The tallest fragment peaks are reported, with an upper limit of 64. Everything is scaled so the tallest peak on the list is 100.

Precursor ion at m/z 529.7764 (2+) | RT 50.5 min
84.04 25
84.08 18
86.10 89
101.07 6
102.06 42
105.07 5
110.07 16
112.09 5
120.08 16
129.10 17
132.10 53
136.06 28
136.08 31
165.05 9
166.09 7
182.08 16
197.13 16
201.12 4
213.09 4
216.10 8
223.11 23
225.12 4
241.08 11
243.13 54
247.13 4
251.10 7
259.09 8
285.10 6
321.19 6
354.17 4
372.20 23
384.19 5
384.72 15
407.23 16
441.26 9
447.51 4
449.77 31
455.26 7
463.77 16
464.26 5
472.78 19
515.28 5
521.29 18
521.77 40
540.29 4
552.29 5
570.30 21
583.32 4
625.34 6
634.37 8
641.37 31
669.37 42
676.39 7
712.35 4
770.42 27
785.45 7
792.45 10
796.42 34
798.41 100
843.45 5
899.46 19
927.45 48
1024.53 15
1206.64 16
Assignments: E-H2O immonium 84.04, L/I immonium 86.10, Q immonium 101.07, E immonium 102.06, R-NH3 immonium 112.09, y1 132.10, b2 216.10, y2-H2O 243.13, b3 372.20, b5-H2O 552.29, b5 570.30, a6 641.37, b6 669.37, a7 770.42, b7 798.41, y7 843.45, a8 899.46, b8 927.45
ID: SQRPTVEEL
Assignment confidence: 99%
Close rivals: none close
Elemental formula: C44H75N13O17
Monoisotopic mass: 1057.5404 Da
Matched intensity: 52%
Bonds covered: 6 of 8
Organism: Homo sapiens
Observed mass: 1057.538 Da
Stretches of unproven order: S1-Q2, P4-T5

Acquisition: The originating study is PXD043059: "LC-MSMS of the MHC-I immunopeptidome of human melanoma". Organism(s): Homo sapiens. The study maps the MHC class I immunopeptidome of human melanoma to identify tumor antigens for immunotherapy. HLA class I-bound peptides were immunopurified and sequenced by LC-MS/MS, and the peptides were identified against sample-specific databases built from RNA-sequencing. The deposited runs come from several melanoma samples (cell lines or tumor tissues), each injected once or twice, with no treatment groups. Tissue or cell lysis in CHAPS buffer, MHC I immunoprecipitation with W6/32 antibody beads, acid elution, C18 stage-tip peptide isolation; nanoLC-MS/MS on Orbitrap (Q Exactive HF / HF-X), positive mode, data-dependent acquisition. The sample: extract: MHC class I immunoprecipitated peptides. Was there a digestion step? No, the peptides were measured without protease treatment.